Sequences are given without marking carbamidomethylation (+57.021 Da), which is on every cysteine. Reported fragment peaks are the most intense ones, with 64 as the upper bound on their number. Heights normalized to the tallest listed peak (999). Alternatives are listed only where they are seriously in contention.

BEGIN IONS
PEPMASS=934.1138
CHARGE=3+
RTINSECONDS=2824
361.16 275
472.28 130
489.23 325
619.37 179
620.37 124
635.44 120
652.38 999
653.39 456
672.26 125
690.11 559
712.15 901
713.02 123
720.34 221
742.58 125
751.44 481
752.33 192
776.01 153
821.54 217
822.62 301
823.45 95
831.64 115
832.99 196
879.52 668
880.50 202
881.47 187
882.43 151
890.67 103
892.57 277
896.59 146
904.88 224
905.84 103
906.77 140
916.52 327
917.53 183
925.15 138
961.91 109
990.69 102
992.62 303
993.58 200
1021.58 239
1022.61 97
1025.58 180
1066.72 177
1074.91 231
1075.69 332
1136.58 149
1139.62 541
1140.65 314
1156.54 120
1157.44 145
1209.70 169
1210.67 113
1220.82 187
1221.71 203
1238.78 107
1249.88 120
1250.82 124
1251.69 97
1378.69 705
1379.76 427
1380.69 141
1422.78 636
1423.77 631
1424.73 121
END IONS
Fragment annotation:
ion	m/z
y3	361.16
b4	472.28
y4	489.23
b5	619.37
y5	652.38
y5 13C	653.39
b12++	690.11
y12++	712.15
b6	720.34
y6	751.44
y6 13C	752.33
y13++	776.01
b7	821.54
b15-H2O++	822.62
b15++	831.64
y14++	832.99
y7	879.52
y7 13C	880.50
y15++	890.67
b8	892.57
b16++	904.88
y17++	990.69
y8	992.62
b9	1021.58
b9 13C	1022.61
b18++	1025.58
b10	1136.58
y9	1139.62
y9 13C	1140.65
b21++	1220.82
y10-NH3	1221.71
y10	1238.78
b12	1378.69
b12 13C	1379.76
y12	1422.78
y12 13C	1423.77
Match: RSEVFTTAEDNQPSVM[+15.9949]IQVYQGER - confident
Mods: oxidation on M16
Backbone bonds with an ion: 17 of 23
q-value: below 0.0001
Protein match: Chaperone protein DnaK (dnaK, U1FCX6)
Residues: 394-417
Taxon: Cutibacterium granulosum
Neutral mass: 2799.320 Da
Order taken from the database: R1-V4, P13-S14, G22-R24

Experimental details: Species sampled: Cutibacterium granulosum DSM 20700. The sample was digested using trypsin. Data were collected with CID fragmentation on Orbitrap Fusion Lumos. Fragment masses are of low resolution, good to about 0.5 m/z.